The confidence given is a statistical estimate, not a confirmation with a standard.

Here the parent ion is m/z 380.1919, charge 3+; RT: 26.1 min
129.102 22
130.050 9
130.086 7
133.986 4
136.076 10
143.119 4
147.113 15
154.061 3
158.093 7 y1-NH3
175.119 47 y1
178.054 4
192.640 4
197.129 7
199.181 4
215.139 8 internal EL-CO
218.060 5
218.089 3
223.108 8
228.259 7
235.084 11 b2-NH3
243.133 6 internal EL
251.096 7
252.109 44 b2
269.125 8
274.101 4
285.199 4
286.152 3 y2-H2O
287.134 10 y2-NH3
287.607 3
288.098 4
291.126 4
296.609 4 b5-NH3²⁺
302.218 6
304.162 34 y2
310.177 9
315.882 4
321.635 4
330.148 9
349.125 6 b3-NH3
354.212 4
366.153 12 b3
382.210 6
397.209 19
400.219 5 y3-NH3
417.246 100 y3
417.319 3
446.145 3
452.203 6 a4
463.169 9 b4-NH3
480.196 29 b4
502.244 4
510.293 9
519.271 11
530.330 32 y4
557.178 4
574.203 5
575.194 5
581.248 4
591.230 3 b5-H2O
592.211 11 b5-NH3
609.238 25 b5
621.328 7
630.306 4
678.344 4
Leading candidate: NHNNELLER
Assignment confidence: 99%
Not ruled out: none
Molecular formula: C46H75N17O17
Theoretical neutral mass: 1137.5527 Da
Bonds covered: 7 of 8
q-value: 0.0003

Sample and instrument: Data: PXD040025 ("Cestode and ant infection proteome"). The biological material was derived from Temnothorax nylanderi. Haemolymph in ammonium bicarbonate, reduced (DTT), alkylated (iodoacetamide), LysC/trypsin digested, C18 StageTip; nanoLC 50 cm C18, 90 min gradient, Orbitrap Exploris 480 Top20 DDA with HCD. Digestion enzyme: trypsin. Fragmentation = HCD.